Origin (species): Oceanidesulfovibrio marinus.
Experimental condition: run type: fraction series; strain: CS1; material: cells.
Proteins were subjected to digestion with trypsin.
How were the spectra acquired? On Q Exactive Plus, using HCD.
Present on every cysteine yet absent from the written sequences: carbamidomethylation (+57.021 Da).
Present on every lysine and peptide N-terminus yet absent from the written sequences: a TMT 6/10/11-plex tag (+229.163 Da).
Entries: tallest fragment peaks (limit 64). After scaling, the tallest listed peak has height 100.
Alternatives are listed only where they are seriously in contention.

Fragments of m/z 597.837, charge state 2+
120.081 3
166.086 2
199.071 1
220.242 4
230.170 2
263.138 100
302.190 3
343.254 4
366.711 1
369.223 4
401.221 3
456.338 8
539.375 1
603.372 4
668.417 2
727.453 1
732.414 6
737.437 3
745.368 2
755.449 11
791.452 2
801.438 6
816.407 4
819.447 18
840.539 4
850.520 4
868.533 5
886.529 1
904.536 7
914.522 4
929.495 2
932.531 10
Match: LLM[+15.9949]ESLPF
Match probability: 99%
Close rivals: none
Calculated monoisotopic mass: 1193.6569 Da | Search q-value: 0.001 | Measured neutral mass: 1193.659 Da | Specificity: one end was not made by the enzyme
Assigned peaks:
  120.08 Imm-F
  166.09 y1
  230.17 whole tag
  263.14 y2
  343.25 b1
  456.34 b2
  539.38 b3-CH4SO
  603.37 b3
  668.42 b4-CH4SO
  732.41 b4
  755.45 b5-CH4SO
  791.45 a5
  801.44 b5-H2O
  819.45 b5
  868.53 b6-CH4SO
  904.54 a6
  914.52 b6-H2O
  932.53 b6